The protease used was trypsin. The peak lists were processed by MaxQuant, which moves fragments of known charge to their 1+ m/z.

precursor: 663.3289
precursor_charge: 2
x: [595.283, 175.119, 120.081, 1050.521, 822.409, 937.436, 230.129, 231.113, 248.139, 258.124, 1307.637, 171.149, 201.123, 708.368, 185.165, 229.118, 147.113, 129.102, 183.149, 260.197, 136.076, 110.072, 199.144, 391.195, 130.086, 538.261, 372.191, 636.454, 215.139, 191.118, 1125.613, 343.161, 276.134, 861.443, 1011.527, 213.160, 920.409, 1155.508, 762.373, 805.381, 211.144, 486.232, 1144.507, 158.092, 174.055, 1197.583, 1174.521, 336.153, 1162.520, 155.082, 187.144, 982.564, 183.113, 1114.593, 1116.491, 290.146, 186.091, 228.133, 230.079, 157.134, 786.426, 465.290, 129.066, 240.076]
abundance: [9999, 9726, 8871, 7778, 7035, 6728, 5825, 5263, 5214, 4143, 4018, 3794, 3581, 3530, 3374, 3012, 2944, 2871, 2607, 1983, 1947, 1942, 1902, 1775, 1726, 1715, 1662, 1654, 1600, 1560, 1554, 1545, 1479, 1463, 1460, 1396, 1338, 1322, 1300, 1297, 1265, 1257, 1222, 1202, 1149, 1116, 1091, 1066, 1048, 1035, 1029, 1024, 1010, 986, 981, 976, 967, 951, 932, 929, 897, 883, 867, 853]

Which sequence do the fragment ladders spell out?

At charge 2+, a precursor m/z of 663.3289 gives a neutral mass of 1324.643 Da.

y series, C-terminal residue first, counted from water plus a proton (19.018):
y1 175.119: +156.101 = R
y2 290.146: +115.027 = D
y3 391.195: +101.049 = T
y4 538.261: +147.066 = F
y5 595.283: +57.022 = G
y6 708.368: +113.085 = L/I
y7 822.409: +114.041 = N
y8 937.436: +115.027 = D
y9 1050.521: +113.085 = L/I
y10 1197.583: +147.062 = F
Remaining mass between the last y ion and MH+: 128.07 = Q

QFLDNLGFTDR, calculated mass 1324.641 Da, is the peptide that was matched. Telling L from I takes more than these masses.

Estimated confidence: very strong, 99%
Peak assignments:
Imm-F: 120.081
y1-NH3: 158.092
y1: 175.119
int(LD-CO): 201.123
int(NL): 228.133
int(LD): 229.118
int(DN): 230.079
a2: 248.139
b2-H2O: 258.124
b2: 276.134
y2: 290.146
int(LDN): 343.161
b3-NH3: 372.191
y3: 391.195
b4-H2O: 486.232
y4: 538.261
y5: 595.283
y6: 708.368
y7-NH3: 805.381
y7: 822.409
y8-NH3: 920.409
y8: 937.436
y9: 1050.521
y10: 1197.583